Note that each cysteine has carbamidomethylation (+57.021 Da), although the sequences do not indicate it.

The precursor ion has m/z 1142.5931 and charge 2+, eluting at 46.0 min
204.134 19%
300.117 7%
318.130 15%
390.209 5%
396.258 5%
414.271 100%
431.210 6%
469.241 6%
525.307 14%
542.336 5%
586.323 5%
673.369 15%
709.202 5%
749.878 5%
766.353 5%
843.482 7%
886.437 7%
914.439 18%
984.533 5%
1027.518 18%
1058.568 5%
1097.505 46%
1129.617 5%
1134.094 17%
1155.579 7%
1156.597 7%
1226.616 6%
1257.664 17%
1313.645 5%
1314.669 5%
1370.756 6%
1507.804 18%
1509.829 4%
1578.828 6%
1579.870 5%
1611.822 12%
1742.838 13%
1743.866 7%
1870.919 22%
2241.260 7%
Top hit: STEIFQAHIQASQGIMQPLGK
Certainty: firm
Formula: C100H162N28O31S
Precursor mass error: +1.5 ppm
Matched intensity: 77%
Source protein: Polyphosphoinositide phosphatase (FIG4, Q92562)
Measured neutral mass: 2283.172 Da
Residues whose order the peaks leave open: S1-E3, F5-Q6, P18-L19, G20-K21
Fragment matches: 204.134 (y2+) | 414.271 (y4+) | 542.336 (y5+) | 673.369 (y6+) | 843.482 (y8+) | 1058.568 (y10+) | 1129.617 (y11+) | 1257.664 (y12+) | 1370.756 (y13+) | 1507.804 (y14+) | 1578.828 (y15+) | 318.130 (b3+) | 431.210 (b4+) | 914.439 (b8+) | 1027.518 (b9+) | 1155.579 (b10+) | 1226.616 (b11+) | 1313.645 (b12+) | 749.878 (b14++) | 1611.822 (b15+) | 1742.838 (b16+) | 1870.919 (b17+) | 396.258 (y4-H2O+) | 525.307 (y5-NH3+) | 300.117 (b3-H2O+) | 886.437 (a8+) | 1134.094 (p-NH3++)

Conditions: In terms of species, the sample is from Homo sapiens. The proteins underwent trypsin digestion. MS/MS fragmentation: HCD.